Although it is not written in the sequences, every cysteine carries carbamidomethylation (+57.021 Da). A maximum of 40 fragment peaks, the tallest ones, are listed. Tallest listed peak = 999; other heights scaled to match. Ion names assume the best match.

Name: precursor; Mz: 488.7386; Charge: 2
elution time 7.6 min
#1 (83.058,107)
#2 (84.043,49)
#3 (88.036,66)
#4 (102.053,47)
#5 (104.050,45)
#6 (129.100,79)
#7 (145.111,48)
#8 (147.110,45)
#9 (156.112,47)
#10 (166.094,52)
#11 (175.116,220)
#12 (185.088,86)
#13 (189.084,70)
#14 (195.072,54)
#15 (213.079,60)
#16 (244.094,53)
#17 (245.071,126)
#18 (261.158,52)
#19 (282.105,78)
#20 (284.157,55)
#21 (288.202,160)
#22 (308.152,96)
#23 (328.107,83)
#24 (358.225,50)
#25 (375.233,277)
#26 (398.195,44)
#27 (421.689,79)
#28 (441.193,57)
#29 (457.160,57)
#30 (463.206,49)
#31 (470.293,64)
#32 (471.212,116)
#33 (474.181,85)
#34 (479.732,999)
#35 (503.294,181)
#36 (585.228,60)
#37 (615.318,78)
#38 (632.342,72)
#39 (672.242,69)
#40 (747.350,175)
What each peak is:
- y_1, 175.116
- y_2, 288.202
- y_3, 375.233
- y_4, 503.294
- y_5, 632.342
- y_6, 747.350
- b_4, 474.181
- y_5-NH3, 615.318
- y_5-NH3²⁺, 308.152
- b_3-NH3, 328.107
- b_4-NH3, 457.160
- b_6-NH3, 672.242
- parent-H2O²⁺, 479.732
- E-H2O immonium, 84.043
- E immonium, 102.053
Peptide matches:
- QTDEQSLR - 99%
Calculated monoisotopic mass: 975.4621 Da; Precursor error: +0.5 ppm; Matched intensity: 62%; Bond coverage: 6 of 7; Protein: Glycine-rich RNA-binding protein 2 (L484_007114, W9RRE1); Termini: one end was not made by the enzyme; Residues whose order the peaks leave open: Q1-T2

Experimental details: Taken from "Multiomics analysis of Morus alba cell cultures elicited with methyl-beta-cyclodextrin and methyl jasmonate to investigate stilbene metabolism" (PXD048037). The sample was sourced from Morus alba. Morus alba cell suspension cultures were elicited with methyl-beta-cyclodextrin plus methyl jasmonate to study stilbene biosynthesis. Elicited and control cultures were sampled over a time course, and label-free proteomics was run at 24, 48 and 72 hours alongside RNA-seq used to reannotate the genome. Recorded for this sample: material: suspension culture cells; extract: total protein, phenol extraction, tryptic digest. Peptides were generated by digestion with trypsin. Fragmentation was carried out by CID, with 6550 iFunnel Q-TOF LC/MS as the instrument.